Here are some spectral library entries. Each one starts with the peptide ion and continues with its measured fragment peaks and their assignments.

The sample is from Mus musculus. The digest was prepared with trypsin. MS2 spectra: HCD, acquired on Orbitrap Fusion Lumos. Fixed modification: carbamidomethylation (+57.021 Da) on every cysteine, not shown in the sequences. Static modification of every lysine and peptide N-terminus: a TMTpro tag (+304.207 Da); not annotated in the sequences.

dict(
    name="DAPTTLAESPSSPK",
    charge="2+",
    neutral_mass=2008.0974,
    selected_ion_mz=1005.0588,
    mz=[548.37, 420.24, 819.49, 491.28, 149.15, 1103.59, 906.53, 635.40, 974.55, 230.17, 790.43, 178.26, 903.51, 1190.62, 149.14, 149.16, 451.32, 772.42, 149.13, 463.29, 305.21, 178.27, 689.38, 1106.60, 885.50, 1035.56, 149.17, 282.15, 996.05, 1518.84, 875.51, 149.12, 746.40, 149.18, 484.28, 232.18, 700.35, 149.11, 149.11, 1388.62, 324.60, 149.20, 231.68, 149.10, 840.10, 479.40, 185.27, 149.09, 288.85, 544.73, 149.07, 149.23, 149.21, 183.06, 149.19, 135.40, 120.97, 121.28, 122.08],
    intensity=[100, 62, 55, 44, 31, 27, 26, 25, 23, 21, 21, 21, 20, 20, 19, 15, 14, 13, 13, 13, 12, 11, 11, 11, 9, 9, 9, 7, 7, 7, 7, 6, 6, 6, 6, 6, 5, 5, 5, 4, 4, 4, 4, 4, 4, 4, 4, 4, 3, 3, 3, 3, 3, 3, 3, 3, 3, 3, 3],
    assignment=["y2", "b1", "y5", "b2", "", "b8", "y6", "y3", "b7", "", "b5", "", "b6", "b9", "", "", "y1", "b5-18", "", "a2", "intact tag", "", "b4", "y8", "b6-18", "y7", "", "", "p-18(2+)", "y12", "a6", "", "", "", "internal PTTLA", "", "", "", "", "", "", "", "", "", "", "", "", "", "", "", "", "", "", "", "", "", "", "", ""]
)
Conf.: almost certain, 99%

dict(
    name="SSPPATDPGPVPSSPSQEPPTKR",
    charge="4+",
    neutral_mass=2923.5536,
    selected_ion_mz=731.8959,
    mz=[807.94, 960.50, 479.28, 672.38, 1306.66, 1305.66, 169.13, 323.21, 902.58, 451.79, 175.12, 155.08, 715.90, 603.38, 759.42, 1045.49, 744.42, 538.96, 535.25, 1302.65, 351.20, 482.23, 178.26, 418.30, 461.27, 392.25, 807.44, 230.17, 252.13, 860.41, 1458.76, 983.05, 1288.67, 1304.66, 1343.77, 845.47, 1114.57, 1457.75, 722.89, 723.38, 548.78, 274.67, 288.67, 254.11, 305.21, 928.54, 197.13, 337.20, 906.00, 1233.63, 1614.87, 226.16, 974.45, 798.93, 857.47, 934.52, 451.29, 655.70, 185.09, 713.31, 489.34, 471.60, 885.55, 606.32],
    intensity=[100, 32, 26, 25, 22, 20, 20, 20, 20, 18, 13, 13, 12, 11, 11, 10, 10, 9, 9, 8, 8, 8, 8, 8, 8, 8, 7, 7, 7, 6, 6, 6, 6, 6, 6, 5, 5, 5, 5, 5, 5, 5, 5, 5, 5, 4, 4, 4, 4, 4, 4, 4, 4, 4, 4, 3, 3, 3, 3, 3, 3, 3, 3, 3],
    assignment=["y12(2+)", "b7", "b2", "y9(2+)", "", "", "internal PV-28", "", "y5", "y5(2+)", "y1", "internal PG", "y10(2+)", "", "y11(2+)", "", "b5", "y12(3+)", "", "", "internal PGPV", "internal PPATD", "", "", "b2-18", "b1", "", "", "internal PGP", "", "", "y16(2+)", "", "", "y9", "b6", "b9", "", "", "", "", "", "", "", "intact tag", "", "internal PV", "", "y14(2+)", "", "y12", "", "", "y12-18(2+)", "y13(2+)", "y15(2+)", "a2", "y16(3+)", "internal SP", "", "", "", "y5-17", ""]
)
Conf.: almost certain, 99%